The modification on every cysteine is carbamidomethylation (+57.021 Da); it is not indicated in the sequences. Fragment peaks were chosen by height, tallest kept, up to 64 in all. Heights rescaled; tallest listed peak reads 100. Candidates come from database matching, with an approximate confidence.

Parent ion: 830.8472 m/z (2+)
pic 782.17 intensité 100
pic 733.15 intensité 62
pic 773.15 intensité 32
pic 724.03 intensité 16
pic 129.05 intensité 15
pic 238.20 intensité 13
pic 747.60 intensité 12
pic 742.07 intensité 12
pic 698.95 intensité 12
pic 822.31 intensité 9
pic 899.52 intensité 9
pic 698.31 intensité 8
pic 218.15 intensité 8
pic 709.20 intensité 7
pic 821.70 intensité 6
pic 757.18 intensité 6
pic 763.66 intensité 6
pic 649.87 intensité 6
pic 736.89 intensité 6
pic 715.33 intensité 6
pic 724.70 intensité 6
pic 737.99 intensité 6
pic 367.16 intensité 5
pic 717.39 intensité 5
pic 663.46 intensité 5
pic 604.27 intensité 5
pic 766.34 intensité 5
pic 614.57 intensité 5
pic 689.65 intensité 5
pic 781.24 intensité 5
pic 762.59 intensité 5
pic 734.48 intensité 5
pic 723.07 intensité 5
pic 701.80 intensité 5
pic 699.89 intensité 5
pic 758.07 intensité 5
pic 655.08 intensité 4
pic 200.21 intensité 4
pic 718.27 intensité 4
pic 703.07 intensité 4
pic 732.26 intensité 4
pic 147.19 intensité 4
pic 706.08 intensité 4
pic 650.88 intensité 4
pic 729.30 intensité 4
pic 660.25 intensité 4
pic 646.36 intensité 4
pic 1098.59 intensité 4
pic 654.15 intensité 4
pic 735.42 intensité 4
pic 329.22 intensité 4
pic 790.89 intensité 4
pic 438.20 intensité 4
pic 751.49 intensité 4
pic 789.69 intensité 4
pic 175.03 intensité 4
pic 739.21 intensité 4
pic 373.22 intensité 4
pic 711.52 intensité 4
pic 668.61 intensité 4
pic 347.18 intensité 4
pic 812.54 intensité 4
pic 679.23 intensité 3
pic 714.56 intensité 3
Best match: S(ph)PAEAKS(ph)PEKEEAK
Confidence in the match: very strong, 99%
Mods: phosphorylation on S1 and phosphorylation on S7 | Monoisotopic mass: 1659.6794 Da | Share of listed intensity explained: 53% | Organism: Homo sapiens | Precursor neutral mass: 1659.680 Da | Order not fixed by the main ion series: A3-E9, K10-E11
Peak identities: 129.05 y1-H2O; 147.19 y1; 200.21 y2-H2O; 218.15 y2; 238.20 b3-H3PO4; 329.22 y3-H2O; 347.18 y3; 367.16 b4-H3PO4; 438.20 b5-H3PO4; 604.27 y5; 646.36 b6-H2O; 698.31 y13-H3PO4^2; 698.95 y12^2; 715.33 y6-H2O; 733.15 y6 or b7-H3PO4; 747.60 y13^2; 782.17 parent-H3PO4^2; 812.54 y7-H2O; 899.52 y8-H3PO4; 1098.59 y10-H3PO4

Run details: Sample source (organism): Homo sapiens. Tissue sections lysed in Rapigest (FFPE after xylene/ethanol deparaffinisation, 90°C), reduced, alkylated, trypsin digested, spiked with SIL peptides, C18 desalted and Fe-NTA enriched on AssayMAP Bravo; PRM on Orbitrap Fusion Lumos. Recorded for this sample: material: fresh frozen brain tissue; clinical group: normal brain. Recorded on Orbitrap Fusion Lumos. Low-resolution MS/MS; allow 0.5 m/z on fragment masses.